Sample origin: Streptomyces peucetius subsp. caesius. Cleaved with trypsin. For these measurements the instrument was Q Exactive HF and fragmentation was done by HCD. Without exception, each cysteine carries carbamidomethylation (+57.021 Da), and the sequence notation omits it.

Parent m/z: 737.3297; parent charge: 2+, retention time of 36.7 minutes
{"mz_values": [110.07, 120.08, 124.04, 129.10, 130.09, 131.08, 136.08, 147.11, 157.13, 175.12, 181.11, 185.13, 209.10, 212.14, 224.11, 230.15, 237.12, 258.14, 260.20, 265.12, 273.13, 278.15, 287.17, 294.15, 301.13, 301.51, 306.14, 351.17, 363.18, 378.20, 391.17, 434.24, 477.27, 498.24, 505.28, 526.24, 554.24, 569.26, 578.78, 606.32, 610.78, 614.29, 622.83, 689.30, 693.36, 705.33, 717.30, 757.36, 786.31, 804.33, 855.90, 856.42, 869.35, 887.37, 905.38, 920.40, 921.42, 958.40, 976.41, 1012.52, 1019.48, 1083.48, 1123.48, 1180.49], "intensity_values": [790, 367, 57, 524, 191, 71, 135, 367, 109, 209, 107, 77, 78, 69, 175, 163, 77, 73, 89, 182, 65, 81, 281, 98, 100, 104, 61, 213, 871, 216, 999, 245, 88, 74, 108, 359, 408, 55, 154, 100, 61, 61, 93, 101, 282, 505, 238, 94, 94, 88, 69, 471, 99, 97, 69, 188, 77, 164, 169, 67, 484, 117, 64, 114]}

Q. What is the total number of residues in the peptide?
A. The peptide is 13 residues long.

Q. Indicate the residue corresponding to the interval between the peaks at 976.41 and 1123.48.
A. The separation is 147.07, consistent with phenylalanine (F) at residue mass 147.07.

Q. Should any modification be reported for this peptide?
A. Yes, it is modified: cyclisation to pyroglutamate on the N-terminus and oxidation on M12.

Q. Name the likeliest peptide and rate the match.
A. [Gln->pyro-Glu]-QAAHYYSTAFGM[Oxidation]K - 0.99

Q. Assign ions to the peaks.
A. imm. H (110.07) | imm. F (120.08) | y1-H2O (129.10) | y1-NH3 (130.09) | imm. Y (136.08) | y1 (147.11) | internal AH-CO (181.11) | internal AH (209.10) | y2-CH4SO (230.15) | internal HY-CO (273.13) | y3-CH4SO (287.17) | y2 (294.15) | internal HY (301.13) | y3 (351.17) | a4 (363.18) | b4 (391.17) | y4-CH4SO (434.24) | y4 (498.24) | y5-CH4SO (505.28) | a5 (526.24) | b5 (554.24) | y10-CH4SO^2+ (578.78) | y10^2+ (610.78) | a6 (689.30) | y7-CH4SO (693.36) | parent-CH4SO^2+ (705.33) | b6 (717.30) | y7 (757.36) | b7-H2O (786.31) | b7 (804.33) | y8-CH4SO (856.42) | b8-H2O (887.37) | b8 (905.38) | b9-H2O (958.40) | b9 (976.41) | y9-CH4SO (1019.48) | y9 (1083.48) | b10 (1123.48) | b11 (1180.49)

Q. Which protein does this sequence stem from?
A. 4-hydroxyphenylpyruvate dioxygenase (hppD, A0ABY6I8Q6), residues 35 to 47.